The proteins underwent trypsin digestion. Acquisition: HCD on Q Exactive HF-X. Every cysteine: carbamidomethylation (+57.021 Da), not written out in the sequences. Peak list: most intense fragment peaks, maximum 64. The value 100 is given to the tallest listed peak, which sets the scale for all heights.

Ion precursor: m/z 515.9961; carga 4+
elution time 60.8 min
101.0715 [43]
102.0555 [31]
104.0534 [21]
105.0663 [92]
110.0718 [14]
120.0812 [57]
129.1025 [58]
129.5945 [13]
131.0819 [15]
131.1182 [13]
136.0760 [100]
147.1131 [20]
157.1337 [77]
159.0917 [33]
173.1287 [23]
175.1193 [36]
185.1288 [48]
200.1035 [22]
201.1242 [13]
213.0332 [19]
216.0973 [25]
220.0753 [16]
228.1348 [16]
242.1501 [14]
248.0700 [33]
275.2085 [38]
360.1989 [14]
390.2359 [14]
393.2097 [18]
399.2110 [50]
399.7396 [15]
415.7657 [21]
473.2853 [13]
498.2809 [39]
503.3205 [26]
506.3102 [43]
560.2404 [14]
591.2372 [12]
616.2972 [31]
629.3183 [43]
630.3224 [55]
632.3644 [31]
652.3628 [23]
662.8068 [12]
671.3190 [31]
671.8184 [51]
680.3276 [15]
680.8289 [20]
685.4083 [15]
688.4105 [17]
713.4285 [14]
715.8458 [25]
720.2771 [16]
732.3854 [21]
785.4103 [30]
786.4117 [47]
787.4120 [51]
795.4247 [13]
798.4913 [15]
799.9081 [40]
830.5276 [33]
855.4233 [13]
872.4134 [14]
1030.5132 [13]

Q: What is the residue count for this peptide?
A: Residues: 16.

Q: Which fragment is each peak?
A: y1 +K (147.1131) | y2 +K (275.2085) | y3 +D (390.2359) | y4 +L (503.3205) | y5 +E (632.3644) | y6 +Y (795.4247) | y12(2+) (799.9081) | b2 +SC (248.0700) | b9(2+) (560.2404) | y1-H2O (129.1025) | y2-NH3(2+) (129.5945) | y13-NH3(2+) (855.4233) | a2 (220.0753) | Imm-Q (101.0715) | Imm-E (102.0555) | Imm-F (120.0812) | Imm-Y (136.0760)

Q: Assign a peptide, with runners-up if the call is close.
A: SCSQEERIEFYELDKK
Est. probability: 0.99
Apparently also in the isolation window: LAQSNGWGVMVSHR [z=3] - y1 (175.1193) | b2 (185.1288) | y3 (399.2110) | y4 (498.2809) | y5 (629.3183) | y7 (785.4103)